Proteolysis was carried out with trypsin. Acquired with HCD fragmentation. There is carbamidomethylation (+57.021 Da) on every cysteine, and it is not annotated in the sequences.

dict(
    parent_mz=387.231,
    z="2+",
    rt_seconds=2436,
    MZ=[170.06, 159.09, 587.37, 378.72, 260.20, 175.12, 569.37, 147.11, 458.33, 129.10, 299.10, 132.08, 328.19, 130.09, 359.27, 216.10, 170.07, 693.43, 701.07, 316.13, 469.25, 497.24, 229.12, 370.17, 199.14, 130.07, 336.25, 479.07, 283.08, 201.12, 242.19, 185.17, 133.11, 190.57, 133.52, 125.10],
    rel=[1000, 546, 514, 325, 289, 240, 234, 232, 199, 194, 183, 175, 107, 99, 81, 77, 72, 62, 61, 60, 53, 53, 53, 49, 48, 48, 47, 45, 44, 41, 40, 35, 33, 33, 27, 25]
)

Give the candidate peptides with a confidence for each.
WEVVLK [0.99]

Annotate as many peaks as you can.
W immonium 159.09
y(5) 587.37
precursor-NH3++ 378.72
y(2) 260.20
y(5)-H2O 569.37
y(1) 147.11
y(4) 458.33
y(1)-H2O 129.10
internal-EVV 328.19
y(1)-NH3 130.09
y(3) 359.27
b(2) 316.13
internal-EV 229.12
internal-VV 199.14
internal-EV-CO 201.12
y(2)-H2O 242.19

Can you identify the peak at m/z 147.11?
At m/z 147.11: y(1), corresponding to the last residue (K), charge 1+.

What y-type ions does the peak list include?
y1, y2, y3, y4 and y5.